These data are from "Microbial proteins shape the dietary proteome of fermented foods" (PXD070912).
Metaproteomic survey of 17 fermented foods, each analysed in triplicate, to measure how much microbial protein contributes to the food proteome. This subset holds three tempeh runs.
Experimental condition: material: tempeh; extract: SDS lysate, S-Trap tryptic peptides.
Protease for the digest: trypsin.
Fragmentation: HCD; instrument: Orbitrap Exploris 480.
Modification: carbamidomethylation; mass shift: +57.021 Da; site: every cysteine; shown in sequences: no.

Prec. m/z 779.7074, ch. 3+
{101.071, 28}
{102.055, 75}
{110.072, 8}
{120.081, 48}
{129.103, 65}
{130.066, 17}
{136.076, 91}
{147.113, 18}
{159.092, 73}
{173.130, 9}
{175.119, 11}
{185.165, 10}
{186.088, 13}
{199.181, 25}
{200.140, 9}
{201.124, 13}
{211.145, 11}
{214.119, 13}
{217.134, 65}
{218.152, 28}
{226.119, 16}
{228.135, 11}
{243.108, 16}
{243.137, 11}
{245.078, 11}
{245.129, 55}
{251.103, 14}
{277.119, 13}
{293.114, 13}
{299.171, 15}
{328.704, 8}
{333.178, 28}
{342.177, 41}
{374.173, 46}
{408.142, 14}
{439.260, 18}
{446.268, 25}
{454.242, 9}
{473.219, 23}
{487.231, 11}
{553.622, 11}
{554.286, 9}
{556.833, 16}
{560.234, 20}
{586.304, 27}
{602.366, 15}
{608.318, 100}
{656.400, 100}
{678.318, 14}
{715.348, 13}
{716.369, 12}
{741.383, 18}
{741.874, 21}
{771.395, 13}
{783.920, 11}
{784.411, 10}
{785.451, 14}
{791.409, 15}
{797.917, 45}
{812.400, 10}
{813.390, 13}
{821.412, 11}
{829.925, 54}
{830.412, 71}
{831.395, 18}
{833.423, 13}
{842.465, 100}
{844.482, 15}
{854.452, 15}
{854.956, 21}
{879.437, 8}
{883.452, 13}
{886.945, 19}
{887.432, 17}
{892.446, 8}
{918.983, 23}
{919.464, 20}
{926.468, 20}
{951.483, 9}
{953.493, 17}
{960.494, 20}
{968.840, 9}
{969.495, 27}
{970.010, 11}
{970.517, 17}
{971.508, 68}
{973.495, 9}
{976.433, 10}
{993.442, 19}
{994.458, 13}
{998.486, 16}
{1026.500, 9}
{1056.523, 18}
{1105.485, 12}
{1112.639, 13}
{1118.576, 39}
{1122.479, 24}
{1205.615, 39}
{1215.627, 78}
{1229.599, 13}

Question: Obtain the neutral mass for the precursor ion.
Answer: 2336.100 Da = 3 × (m/z − 1.00728).

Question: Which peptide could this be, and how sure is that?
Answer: VNQMIEDYEPFEGEPLLDAK [near certain]

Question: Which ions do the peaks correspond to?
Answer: 101.071 -> immonium Q; 102.055 -> immonium E; 120.081 -> immonium F; 129.103 -> y1-H2O+; 136.076 -> immonium Y; 147.113 -> y1+; 200.140 -> y2-H2O+; 201.124 -> y2-NH3+; 214.119 -> b2+; 218.152 -> y2+; 328.704 -> y6++; 333.178 -> y3+; 342.177 -> b3+; 374.173 -> int(MIE); 408.142 -> int(EDY); 439.260 -> int(PLLD); 473.219 -> b4+; 560.234 -> int(PFEGE); 586.304 -> b5+; 608.318 -> y11++; 656.400 -> y6+; 715.348 -> b6+; 785.451 -> y7+; 842.465 -> y8+; 953.493 -> y9-H2O+; 971.508 -> y9+; 993.442 -> b8+; 1118.576 -> y10+; 1122.479 -> b9+; 1215.627 -> y11+